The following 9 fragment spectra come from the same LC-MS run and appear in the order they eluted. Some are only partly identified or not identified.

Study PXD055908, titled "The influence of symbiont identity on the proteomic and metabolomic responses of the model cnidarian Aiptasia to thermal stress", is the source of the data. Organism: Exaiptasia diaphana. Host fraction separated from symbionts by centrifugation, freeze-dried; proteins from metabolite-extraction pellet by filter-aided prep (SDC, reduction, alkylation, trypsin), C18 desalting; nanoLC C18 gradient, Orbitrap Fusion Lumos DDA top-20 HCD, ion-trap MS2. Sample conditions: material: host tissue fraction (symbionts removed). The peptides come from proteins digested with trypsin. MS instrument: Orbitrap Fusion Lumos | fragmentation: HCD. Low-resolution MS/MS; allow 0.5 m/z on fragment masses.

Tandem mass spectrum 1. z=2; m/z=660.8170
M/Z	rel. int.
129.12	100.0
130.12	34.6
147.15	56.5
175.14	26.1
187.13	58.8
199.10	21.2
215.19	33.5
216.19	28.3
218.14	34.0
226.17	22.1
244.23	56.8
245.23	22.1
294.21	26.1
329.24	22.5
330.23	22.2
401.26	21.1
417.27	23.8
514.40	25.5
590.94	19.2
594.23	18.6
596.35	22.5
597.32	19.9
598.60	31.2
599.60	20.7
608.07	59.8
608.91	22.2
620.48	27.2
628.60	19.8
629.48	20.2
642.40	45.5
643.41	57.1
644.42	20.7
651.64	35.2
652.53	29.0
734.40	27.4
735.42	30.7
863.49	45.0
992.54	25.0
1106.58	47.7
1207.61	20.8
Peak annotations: 147.15 y1 +K; 218.14 y2 +A; 620.48 y6; 734.40 y7 +N; 863.49 y8 +Q[Deamidated]; 992.54 y9 +E; 1106.58 y10 +N; 1207.61 y11 +T; 215.19 b2 +IT; 329.24 b3 +N; 129.12 y1-H2O; 187.13 a2; 651.64 p-H2O 2+
Ranking:
* ITNEQ[Deamidated]NSSLDAK - weak, 60%
* ITNEQN[Deamidated]SSLDAK - weak, 40%
The fragments leave the site open.

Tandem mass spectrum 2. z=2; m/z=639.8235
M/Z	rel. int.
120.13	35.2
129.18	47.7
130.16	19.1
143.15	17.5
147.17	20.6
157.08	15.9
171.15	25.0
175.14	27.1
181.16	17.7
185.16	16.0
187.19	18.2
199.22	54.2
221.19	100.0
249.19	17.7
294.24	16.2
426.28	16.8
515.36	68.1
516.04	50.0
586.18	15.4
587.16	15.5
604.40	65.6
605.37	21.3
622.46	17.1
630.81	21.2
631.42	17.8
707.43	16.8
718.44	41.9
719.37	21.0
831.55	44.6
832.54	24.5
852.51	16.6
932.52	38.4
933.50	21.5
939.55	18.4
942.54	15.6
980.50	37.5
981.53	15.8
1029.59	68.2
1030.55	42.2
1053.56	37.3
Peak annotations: 147.17 y1 +K; 604.40 y6; 718.44 y7 +N; 831.55 y8 +I; 932.52 y9 +T; 1029.59 y10 +P; 515.36 y10 2+; 249.19 b2 +TF; 129.18 y1-H2O; 221.19 a2; 120.13 imm F; 605.37 y6 M+1; 719.37 y7 M+1; 832.54 y8 M+1; 933.50 y9 M+1; 1030.55 y10 M+1
Ranking:
* TFPTINPSSGEK selected as M+1 - very strong, 99%
PTMs: none; Chemical formula: C56H88N14O20; Explained intensity: 56%; Order not fixed by the main ion series: T1-F2, P7-E11

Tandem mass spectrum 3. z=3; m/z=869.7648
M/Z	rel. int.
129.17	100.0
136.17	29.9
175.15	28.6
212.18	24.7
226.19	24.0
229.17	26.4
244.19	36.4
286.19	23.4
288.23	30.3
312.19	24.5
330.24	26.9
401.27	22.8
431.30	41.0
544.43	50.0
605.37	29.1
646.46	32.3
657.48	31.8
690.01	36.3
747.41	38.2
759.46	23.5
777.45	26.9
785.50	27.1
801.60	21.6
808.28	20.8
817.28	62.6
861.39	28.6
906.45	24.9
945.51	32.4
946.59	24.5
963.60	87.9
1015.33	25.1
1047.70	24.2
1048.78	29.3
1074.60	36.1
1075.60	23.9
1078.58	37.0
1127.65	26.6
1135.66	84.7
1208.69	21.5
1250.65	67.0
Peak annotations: 175.15 y1 +R; 431.30 y3 +QQ; 544.43 y4 +I; 657.48 y5 +I; 785.50 y6 +Q; 945.51 y7 +C[Carbamidomethyl]; 1074.60 y8 +E; 229.17 b2 +LD; 330.24 b3 +T; 401.27 b4 +A; 286.19 y2-NH3; 212.18 b2-NH3; 312.19 b3-H2O; 946.59 y7 M+1; 1075.60 y8 M+1
Ranking:
* LDTALTVEKGM[Oxidation]DLEEC[Carbamidomethyl]QIIQQR selected as M+1 - very strong, 99%
PTMs: oxidation on M11 and carbamidomethylation on C16; Chemical formula: C108H184N30O40S2; Explained intensity: 31%; Order not fixed by the main ion series: L1-D2, L5-E14

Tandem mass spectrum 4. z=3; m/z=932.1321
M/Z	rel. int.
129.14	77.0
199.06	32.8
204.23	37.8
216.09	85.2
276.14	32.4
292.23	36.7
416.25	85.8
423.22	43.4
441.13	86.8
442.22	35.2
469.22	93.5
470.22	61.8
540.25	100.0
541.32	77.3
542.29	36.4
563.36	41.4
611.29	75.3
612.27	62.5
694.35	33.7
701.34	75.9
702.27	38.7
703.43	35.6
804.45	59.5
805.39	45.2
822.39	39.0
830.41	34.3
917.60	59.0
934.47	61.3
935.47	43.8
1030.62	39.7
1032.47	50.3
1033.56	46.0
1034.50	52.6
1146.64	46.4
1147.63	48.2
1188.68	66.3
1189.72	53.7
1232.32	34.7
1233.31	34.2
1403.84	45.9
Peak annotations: 703.43 y6; 804.45 y7 +T; 917.60 y8 +L; 1030.62 y9 +L; 1188.68 y11 +GT; 1403.84 y13 +SQ; 1232.32 y23 2+; 216.09 b2 +NT; 129.14 y1-H2O; 199.06 b2-NH3; 1189.72 y11 M+1
Ranking:
* NTDPSAM[Oxidation]TSEQVLSQGTLLTADEIKK selected as M+1 - strong, 90%
PTMs: oxidation on M7; Chemical formula: C116H197N31O46S; Explained intensity: 27%; Species: Exaiptasia diaphana; Order not fixed by the main ion series: N1-T2, P4-L13, S14-Q15, G16-T17, A21-K26

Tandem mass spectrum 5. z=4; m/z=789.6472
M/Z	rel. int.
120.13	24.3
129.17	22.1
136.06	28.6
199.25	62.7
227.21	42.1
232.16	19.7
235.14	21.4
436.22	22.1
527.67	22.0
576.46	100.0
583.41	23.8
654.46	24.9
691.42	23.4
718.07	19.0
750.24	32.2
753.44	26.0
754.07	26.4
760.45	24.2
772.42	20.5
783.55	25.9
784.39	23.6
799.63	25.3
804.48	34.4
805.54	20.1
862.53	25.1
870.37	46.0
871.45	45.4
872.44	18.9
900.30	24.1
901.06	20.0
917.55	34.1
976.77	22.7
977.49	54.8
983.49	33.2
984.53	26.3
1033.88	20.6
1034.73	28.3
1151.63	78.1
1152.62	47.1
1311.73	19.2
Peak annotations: 232.16 y2 +GR; 691.42 y7; 804.48 y8 +L; 917.55 y9 +I; 1151.63 y11 +PH; 750.24 y14 2+ +SFL; 799.63 y15 2+ +V; 1033.88 y19 2+; 862.53 y23 3+; 900.30 y24 3+ +N; 227.21 b2 +IL; 199.25 a2; 576.46 y6 or y11 2+; 976.77 y18-H2O 2+ or y26 3+; 120.13 imm F; 805.54 y8 M+1; 1152.62 y11 M+1
Ranking:
* ILTENC[Carbamidomethyl]NDKPLC[Carbamidomethyl]VVSFLPHILDSGAEGR selected as M+1 - very strong, 98%
PTMs: carbamidomethylation on C6 and carbamidomethylation on C12; Chemical formula: C136H220N38O44S2; Explained intensity: 51%; Species: Exaiptasia diaphana; Order not fixed by the main ion series: T3-E4, C6-K9, P10-V13, S15-L17, P18-H19, D22-E26, G27-R28

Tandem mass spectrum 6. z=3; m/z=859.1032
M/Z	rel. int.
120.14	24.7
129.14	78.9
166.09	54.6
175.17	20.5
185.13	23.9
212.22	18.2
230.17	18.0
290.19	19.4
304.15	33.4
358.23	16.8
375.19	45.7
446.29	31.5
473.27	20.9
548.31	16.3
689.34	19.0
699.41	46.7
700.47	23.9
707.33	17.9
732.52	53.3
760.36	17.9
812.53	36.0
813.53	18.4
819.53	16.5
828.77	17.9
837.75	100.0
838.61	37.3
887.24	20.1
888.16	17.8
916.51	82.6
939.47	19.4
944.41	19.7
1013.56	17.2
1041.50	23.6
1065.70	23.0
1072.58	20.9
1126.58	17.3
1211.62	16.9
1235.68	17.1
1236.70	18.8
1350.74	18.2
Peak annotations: 175.17 y1 +R; 699.41 y5; 812.53 y6 +L; 1041.50 y8 +ND; 1235.68 y10 +GH; 1350.74 y11 +D; 732.52 y12 2+ +I; 837.75 y14 2+ +PL; 887.24 y15 2+ +V; 944.41 y16 2+ +D; 1065.70 y18 2+ +LE; 304.15 b2 +[Carbamidomethyl]-VM[Oxidation]; 375.19 b3 +A; 446.29 b4 +A; 129.14 a1; 700.47 y5 M+1; 813.53 y6 M+1
Ranking:
* [Carbamidomethyl]-VM[Oxidation]AALEDVPLIDGHNDLPWQLR - strong, 85%
PTMs: carbamidomethylation on the N-terminus and oxidation on M2; Chemical formula: C114H179N31O35S; Explained intensity: 53%; Order not fixed by the main ion series: V1-M2, L5-E6, P9-L10, G13-H14, N15-D16, P18-L21

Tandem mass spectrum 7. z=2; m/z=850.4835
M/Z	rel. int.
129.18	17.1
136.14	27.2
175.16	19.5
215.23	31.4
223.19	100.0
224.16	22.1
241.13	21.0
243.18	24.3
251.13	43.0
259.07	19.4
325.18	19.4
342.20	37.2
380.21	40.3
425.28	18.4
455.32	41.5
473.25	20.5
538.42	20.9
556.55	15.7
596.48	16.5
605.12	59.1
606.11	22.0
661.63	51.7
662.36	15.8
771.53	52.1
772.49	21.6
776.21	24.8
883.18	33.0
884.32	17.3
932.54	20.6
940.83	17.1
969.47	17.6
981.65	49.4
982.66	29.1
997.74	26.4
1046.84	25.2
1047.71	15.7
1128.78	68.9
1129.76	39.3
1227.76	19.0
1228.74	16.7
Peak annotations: 771.53 y7; 981.65 y9 +PI; 1128.78 y10 +F; 1227.76 y11 +V; 259.07 b2 +[Carbamidomethyl]-NS; 473.25 b4 +TI; 129.18 y1-H2O; 241.13 b2-H2O; 342.20 b3-H2O; 455.32 b4-H2O; 772.49 y7 M+1; 982.66 y9 M+1; 1129.76 y10 M+1; 1228.74 y11 M+1
Ranking:
* [Carbamidomethyl]-NSTIVFPIPVDLISK - very weak, 35%

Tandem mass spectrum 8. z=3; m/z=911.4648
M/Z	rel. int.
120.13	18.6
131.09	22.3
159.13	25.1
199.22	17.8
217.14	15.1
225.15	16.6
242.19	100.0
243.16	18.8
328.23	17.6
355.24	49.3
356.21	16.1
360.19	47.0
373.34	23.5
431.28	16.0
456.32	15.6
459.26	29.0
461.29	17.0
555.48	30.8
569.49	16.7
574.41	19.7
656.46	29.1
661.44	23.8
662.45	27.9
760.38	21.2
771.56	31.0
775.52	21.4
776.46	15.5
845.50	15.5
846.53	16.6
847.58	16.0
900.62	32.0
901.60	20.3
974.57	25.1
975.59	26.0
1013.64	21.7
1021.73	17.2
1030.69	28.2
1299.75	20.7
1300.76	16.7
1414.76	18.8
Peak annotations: 373.34 y3 +LIK; 760.38 y13 2+; 242.19 b2 +LQ; 355.24 b3 +L; 569.49 b5 +LT; 555.48 y5-H2O; 225.15 b2-NH3; 900.62 a8; 120.13 imm F; 159.13 imm W; 356.21 b3 M+1
Ranking:
* LQLLTPFDVWDGNDLEDM[Carbamidomethyl]TVLIK - very weak, 10%
* LQLLTPFDVWDGNDLE[Carbamidomethyl]DMTVLIK - very weak, 10%
* LQLLTPFDVWDGNDLED[Carbamidomethyl]MTVLIK - very weak, 5%
* LQLLTPFDVWDGND[Carbamidomethyl]LEDMTVLIK - very weak, 5%
The fragments leave the site open.

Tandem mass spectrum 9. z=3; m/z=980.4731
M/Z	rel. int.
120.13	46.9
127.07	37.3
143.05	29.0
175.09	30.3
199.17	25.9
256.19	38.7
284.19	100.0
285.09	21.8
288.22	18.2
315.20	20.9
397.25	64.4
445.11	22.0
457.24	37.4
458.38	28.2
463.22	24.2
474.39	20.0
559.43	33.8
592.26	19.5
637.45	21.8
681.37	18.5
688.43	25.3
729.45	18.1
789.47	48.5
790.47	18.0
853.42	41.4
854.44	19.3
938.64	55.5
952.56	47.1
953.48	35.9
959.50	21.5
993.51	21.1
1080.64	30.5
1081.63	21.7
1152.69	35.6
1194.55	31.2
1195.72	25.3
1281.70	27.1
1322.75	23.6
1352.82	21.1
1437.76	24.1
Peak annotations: 175.09 y1 +R; 288.22 y2 +L; 458.38 y4 +GI; 559.43 y5 +T; 688.43 y6 +E; 789.47 y7 +T; 952.56 y8 +Y; 1080.64 y9 +Q; 1194.55 y10 +N; 1322.75 y11 +Q; 1437.76 y12 +D; 284.19 b2 +[Carbamidomethyl]-PE; 397.25 b3 +L; 199.17 b3 2+; 853.42 b7; 127.07 a1; 256.19 a2; 120.13 imm F; 790.47 y7 M+1; 854.44 b7 M+1; 953.48 y8 M+1; 1081.63 y9 M+1; 1195.72 y10 M+1
Ranking:
* [Carbamidomethyl]-PELPTEEFQNFLDQNQYTETGILR - moderate, 65%
* PE[Carbamidomethyl]LPTEEFQNFLDQNQYTETGILR - very weak, 10%
The fragments leave the site open.